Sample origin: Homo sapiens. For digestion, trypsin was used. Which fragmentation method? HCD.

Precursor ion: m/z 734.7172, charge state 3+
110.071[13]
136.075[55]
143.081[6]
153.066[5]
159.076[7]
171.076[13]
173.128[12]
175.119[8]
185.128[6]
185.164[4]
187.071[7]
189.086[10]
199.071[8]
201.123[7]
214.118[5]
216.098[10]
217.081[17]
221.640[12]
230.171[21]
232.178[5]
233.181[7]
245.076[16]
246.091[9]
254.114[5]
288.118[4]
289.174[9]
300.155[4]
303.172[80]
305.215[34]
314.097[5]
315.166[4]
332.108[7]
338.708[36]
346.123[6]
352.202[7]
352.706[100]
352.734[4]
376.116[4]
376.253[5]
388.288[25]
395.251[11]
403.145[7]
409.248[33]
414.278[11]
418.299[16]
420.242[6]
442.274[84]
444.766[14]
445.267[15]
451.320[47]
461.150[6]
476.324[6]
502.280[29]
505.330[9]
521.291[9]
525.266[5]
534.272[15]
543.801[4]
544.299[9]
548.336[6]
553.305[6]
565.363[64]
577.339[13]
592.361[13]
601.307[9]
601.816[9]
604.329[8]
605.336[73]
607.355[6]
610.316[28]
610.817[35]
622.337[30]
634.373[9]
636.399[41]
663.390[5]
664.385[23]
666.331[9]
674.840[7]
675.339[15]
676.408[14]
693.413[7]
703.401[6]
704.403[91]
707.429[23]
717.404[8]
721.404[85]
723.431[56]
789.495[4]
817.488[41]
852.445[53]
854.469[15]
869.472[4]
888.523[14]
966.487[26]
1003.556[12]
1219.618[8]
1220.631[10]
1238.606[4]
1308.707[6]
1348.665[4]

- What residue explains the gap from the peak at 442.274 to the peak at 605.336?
  The peaks are 163.062 apart, matching tyrosine (Y) with residue mass 163.063.

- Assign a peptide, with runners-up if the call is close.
  (tmtpro)-HYVIADTDEMSANK(tmtpro) (99%)

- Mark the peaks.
  y1 451.320, y2 565.363, y3 636.399, y4 723.431, y5 854.469, b1 442.274, b1(2+) 221.640, b2 605.336, b2(2+) 303.172, b3 704.403, b3(2+) 352.706, b4 817.488, b4(2+) 409.248, b5 888.523, b5(2+) 444.766, b6 1003.556, b6(2+) 502.280, b8 1219.618, b8(2+) 610.316, b9 1348.665, b9(2+) 674.840, y2-NH3 548.336, y6-NH3 966.487, b7-H2O(2+) 543.801, b8-H2O(2+) 601.307, a1 414.278, a2 577.339, a3 676.408, a4 789.495, internal-SA 159.076, internal-IA 185.128, internal-AD 187.071, internal-DT-CO 189.086, internal-DT-H2O 199.071, internal-DT 217.081, internal-DE 245.076, internal-ADT 288.118, internal-IAD 300.155, internal-DTD-H2O 314.097, internal-DTD 332.108, internal-TDE 346.123, internal-DEM 376.116, internal-ADTD 403.145, internal-DTDE 461.150, imm H 110.071, imm Y 136.075, intact tag 305.215, b5(2+)+i 445.267, b8(2+)+i 610.817, b8+i 1220.631

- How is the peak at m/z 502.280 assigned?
  At m/z 502.280: b6(2+), corresponding to the first 6 residues (HYVIAD), charge 2+.